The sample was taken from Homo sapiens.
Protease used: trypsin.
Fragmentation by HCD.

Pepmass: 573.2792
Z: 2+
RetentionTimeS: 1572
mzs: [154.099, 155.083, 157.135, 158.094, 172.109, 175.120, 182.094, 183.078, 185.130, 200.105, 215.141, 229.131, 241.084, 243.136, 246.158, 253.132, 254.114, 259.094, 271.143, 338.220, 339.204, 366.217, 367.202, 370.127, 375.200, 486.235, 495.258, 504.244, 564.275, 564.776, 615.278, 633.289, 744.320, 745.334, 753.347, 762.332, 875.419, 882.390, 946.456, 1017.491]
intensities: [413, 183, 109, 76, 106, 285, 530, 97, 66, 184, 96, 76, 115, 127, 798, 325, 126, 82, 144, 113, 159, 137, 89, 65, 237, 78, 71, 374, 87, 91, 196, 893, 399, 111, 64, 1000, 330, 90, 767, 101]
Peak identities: y1 (175.120); y2 (246.158); y3 (375.200); y4 (504.244); y5 (633.289); y6 (762.332); y7 (875.419); y8 (946.456); y9 (1017.491); b2 (200.105); b3 (271.143); y1-NH3 (158.094); y2-NH3 (229.131); y4-H2O (486.235); y5-H2O (615.278); y6-H2O (744.320); b2-H2O (182.094); b2-NH3 (183.078); b3-H2O (253.132); b3-NH3 (254.114); b4-H2O (366.217); b4-NH3 (367.202); b5-H2O (495.258); b7-H2O (753.347); b8-H2O (882.390); a2 (172.109); precursor-H2O 2+ (564.275); AL-CO internal (157.135); AL internal (185.130); LE-CO internal (215.141); EE-H2O internal (241.084); LE internal (243.136); EE internal (259.094); precursor-H2O 2+ M+1 (564.776)
Interpretation: QAALEEEQ(+0.98)AR - 0.99
Explained intensity: 89%
Backbone bonds with an ion: 9 of 9
From protein: Phosphatidylinositol-binding clathrin assembly protein (PICALM, Q13492)
Residues: 325-334
Organism: Homo sapiens
Observed mass: 1144.544 Da